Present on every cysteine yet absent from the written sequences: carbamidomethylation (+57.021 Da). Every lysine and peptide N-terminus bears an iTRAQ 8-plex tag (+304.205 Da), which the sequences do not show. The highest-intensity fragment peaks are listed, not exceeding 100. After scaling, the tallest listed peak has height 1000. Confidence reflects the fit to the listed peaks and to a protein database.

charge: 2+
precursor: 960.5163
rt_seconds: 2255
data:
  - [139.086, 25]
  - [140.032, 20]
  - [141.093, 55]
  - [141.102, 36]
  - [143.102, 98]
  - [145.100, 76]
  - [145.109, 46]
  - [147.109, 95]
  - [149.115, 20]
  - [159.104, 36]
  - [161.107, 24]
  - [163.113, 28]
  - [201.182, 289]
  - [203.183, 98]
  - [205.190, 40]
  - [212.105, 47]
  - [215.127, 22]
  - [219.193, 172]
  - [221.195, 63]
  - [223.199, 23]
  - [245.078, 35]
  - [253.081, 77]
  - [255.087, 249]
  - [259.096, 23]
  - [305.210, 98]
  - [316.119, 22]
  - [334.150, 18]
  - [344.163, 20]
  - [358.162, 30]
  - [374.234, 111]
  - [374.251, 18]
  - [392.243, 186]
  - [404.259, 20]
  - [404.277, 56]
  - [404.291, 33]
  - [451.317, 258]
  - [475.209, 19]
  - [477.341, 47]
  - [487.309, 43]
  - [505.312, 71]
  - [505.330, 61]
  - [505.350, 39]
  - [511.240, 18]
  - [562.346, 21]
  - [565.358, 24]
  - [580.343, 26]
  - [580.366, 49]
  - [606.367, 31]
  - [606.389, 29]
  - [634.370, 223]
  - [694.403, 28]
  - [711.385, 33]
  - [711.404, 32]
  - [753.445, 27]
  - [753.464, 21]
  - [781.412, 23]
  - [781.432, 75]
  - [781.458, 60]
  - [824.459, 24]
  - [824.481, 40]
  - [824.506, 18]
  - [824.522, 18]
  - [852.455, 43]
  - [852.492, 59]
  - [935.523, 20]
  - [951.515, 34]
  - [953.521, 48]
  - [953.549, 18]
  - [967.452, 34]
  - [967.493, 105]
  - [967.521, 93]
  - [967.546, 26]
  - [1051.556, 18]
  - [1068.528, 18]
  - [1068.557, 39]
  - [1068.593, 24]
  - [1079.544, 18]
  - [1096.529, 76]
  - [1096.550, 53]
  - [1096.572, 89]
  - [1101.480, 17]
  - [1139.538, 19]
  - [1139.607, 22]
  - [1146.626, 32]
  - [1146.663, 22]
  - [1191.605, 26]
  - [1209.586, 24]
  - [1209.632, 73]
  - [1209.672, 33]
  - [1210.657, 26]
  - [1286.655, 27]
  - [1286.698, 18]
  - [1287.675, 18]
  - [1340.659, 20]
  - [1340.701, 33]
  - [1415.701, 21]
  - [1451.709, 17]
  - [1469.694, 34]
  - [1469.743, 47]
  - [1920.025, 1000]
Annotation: {"451.317": "y1", "580.366": "y2", "711.404": "y3", "824.481": "y4", "953.521": "y5", "1068.557": "y6", "1139.607": "y7", "1286.655": "y8", "1415.701": "y9", "392.243": "b1", "505.330": "b2", "634.370": "b3", "781.432": "b4", "852.492": "b5", "967.493": "b6", "1096.550": "b7", "1209.632": "b8", "1340.659": "b9", "1469.694": "b10", "562.346": "y2-H2O", "935.523": "y5-H2O", "487.309": "b2-H2O", "1191.605": "b8-H2O", "1451.709": "b10-H2O", "477.341": "a2", "606.367": "a3", "753.445": "a4", "951.515": "parent-H2O++", "1920.025": "parent", "358.162": "DEL internal", "305.210": "whole tag"}
Peptide: SLEFADELMEK
Estimated confidence: very high
PTMs: only the fixed ones; Chemical formula: C71[13C]14H138N18[15N]2O27S; Precursor mass error: +0.5 ppm; Backbone bonds with an ion: 10 of 10; Measured neutral mass: 1919.018 Da; Residues the ladder does not order: none

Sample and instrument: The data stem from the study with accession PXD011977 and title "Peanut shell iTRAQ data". This one is from Arachis hypogaea. The sample: run type: fraction series; material: shell; extract: high-pH reversed-phase peptide fraction; itraq channels: mixed treatment conditions. Digestion: trypsin. Measurements were performed with TripleTOF 5600 as the instrument.